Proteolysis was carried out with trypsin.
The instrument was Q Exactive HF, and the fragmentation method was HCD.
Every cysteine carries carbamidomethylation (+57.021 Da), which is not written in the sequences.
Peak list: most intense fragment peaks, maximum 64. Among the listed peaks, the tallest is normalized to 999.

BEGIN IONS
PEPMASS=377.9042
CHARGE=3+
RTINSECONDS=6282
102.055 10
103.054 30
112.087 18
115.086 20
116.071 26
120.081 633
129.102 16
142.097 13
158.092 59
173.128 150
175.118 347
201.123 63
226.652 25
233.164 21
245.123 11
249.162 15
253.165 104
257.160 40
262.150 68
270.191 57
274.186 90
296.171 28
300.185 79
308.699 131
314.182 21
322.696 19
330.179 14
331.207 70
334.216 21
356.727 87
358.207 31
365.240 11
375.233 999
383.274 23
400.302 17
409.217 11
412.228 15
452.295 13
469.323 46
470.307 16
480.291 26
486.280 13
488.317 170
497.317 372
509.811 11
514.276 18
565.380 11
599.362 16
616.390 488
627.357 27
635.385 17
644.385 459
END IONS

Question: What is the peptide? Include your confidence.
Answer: LRLNFITVR [very high]

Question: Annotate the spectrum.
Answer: 112.087 immonium R-NH3, 120.081 immonium F, 158.092 y1-NH3, 173.128 internal TV-CO, 175.118 y1, 201.123 internal TV, 249.162 b4^2, 253.165 b2-NH3, 257.160 y2-NH3, 270.191 b2, 274.186 y2, 314.182 b5-NH3^2, 322.696 b5^2, 358.207 y3-NH3, 375.233 y3, 383.274 b3, 469.323 a4, 470.307 y4-H2O, 480.291 b4-NH3, 488.317 y4, 497.317 b4, 509.811 y8^2, 616.390 a5, 627.357 b5-NH3, 635.385 y5, 644.385 b5

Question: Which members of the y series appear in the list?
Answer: y1, y2, y3, y4, y5 and y8.